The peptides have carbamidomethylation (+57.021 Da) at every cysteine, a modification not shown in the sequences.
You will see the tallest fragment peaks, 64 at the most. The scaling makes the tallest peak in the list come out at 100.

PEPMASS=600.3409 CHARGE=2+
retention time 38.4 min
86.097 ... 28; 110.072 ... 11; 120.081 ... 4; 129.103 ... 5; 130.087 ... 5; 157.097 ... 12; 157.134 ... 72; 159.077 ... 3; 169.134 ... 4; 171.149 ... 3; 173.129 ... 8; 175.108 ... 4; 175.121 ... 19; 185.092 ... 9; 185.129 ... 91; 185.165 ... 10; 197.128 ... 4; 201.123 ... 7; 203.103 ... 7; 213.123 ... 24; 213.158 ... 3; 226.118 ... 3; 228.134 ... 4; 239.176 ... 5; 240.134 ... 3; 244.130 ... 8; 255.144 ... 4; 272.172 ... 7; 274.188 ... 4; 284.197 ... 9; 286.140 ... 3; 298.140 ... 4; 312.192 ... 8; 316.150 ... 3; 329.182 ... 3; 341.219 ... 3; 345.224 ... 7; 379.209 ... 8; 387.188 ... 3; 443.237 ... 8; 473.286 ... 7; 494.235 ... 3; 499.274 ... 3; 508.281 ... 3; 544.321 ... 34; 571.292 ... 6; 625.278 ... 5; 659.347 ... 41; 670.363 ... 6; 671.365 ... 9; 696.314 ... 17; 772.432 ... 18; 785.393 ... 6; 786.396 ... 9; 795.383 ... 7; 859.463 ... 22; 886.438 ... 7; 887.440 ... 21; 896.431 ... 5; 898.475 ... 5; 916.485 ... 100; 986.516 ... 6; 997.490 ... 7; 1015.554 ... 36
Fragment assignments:
- imm(L/I), 86.097
- int. VG-CO, 129.103
- int. VG, 157.097
- a2, 157.134
- int. SL-CO, 173.129
- y1, 175.121
- b2, 185.129
- int. LV-CO, 185.165
- int. SL, 201.123
- int. LV, 213.158
- int. VGS-H2O, 226.118
- int. VGS, 244.130
- y2, 274.188
- b3, 284.197
- int. SLD-H2O, 298.140
- int. SLD, 316.150
- b4, 341.219
- y3, 345.224
- int. SLDA, 387.188
- y4, 473.286
- y10-H2O 2+, 499.274
- y10 2+, 508.281
- y5, 544.321
- y6, 659.347
- y7, 772.432
- y8, 859.463
- y9-H2O, 898.475
- y9, 916.485
- y10, 1015.554
Leading candidate: ALVGSLDAQAVR [near certain]
Modified residues: none; Chemical formula: C51H90N16O17; Explained intensity: 70%; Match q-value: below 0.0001; Source protein: Mycothiol-dependent maleylpyruvate isomerase metal-binding domain-containing protein (FRAAL6463, Q0RBU4); Location: 20-31; Precursor neutral mass: 1198.667 Da
Likely also present: TTTTVAMDFGR (2+), giving b2 203.103, y3 379.209, y4 494.235, y5 625.278, y6 696.314, y7 795.383, y8 896.431

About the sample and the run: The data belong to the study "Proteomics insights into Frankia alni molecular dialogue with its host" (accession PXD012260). The analysed material came from Frankia alni ACN14a. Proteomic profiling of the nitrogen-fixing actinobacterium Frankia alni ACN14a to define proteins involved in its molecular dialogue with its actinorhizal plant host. Experimental condition: strain: ACN14a. Protease for the digest: trypsin. MS/MS acquired on Q Exactive.